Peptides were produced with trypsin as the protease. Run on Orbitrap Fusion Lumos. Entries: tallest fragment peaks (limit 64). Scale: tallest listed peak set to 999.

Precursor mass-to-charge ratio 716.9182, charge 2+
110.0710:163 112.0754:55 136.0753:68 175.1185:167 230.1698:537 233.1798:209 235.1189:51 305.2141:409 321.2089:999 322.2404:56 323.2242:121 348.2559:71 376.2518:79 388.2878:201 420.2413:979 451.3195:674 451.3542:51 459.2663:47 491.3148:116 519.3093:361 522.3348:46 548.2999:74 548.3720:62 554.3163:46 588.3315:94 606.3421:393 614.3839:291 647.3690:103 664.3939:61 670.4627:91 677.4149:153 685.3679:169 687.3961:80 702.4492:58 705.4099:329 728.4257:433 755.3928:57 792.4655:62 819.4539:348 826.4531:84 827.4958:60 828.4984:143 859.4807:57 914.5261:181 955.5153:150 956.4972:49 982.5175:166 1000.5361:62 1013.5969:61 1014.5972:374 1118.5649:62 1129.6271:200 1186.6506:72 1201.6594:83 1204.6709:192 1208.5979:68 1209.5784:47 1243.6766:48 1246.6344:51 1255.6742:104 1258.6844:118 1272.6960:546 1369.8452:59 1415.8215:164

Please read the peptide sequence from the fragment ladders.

Precursor at m/z 716.9182 and 2+, hence neutral mass 1431.822 Da.

The y ions, taken from the C-terminus, build up from water plus a proton (19.018):
y1 451.3195: +432.3017 = K(+304.21)
y2 614.3839: +163.0644 = Y
y3 728.4257: +114.0418 = N
y4 827.4958: +99.0701 = V
y5 914.5261: +87.0303 = S
y6 1013.5969: +99.0708 = V
Between the last y ion and the whole peptide (MH+): 419.23 = D with the terminal +304.21

b-ion series, N-terminus onward, starting at 1.007 (a proton):
b1 420.2413: +419.2340 = D with the terminal +304.21
b2 519.3093: +99.0680 = V
b3 606.3421: +87.0328 = S
b4 705.4099: +99.0678 = V
b5 819.4539: +114.0440 = N
b6 982.5175: +163.0636 = Y
The whole peptide (MH+ - H2O) lies 432.30 above the last b ion, matching K(+304.21)

Record: peptide [TMTpro]-DVSVNYK[TMTpro], matched; mass 1431.822 Da, calculated.

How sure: 99%
Explained peaks: 451.3195: y1, 614.3839: y2, 728.4257: y3, 827.4958: y4, 914.5261: y5, 1013.5969: y6, 420.2413: b1, 519.3093: b2, 606.3421: b3, 705.4099: b4, 819.4539: b5, 982.5175: b6, 588.3315: b3-H2O, 687.3961: b4-H2O, 491.3148: a2, 677.4149: a4, 136.0753: immonium Y, 305.2141: tag ion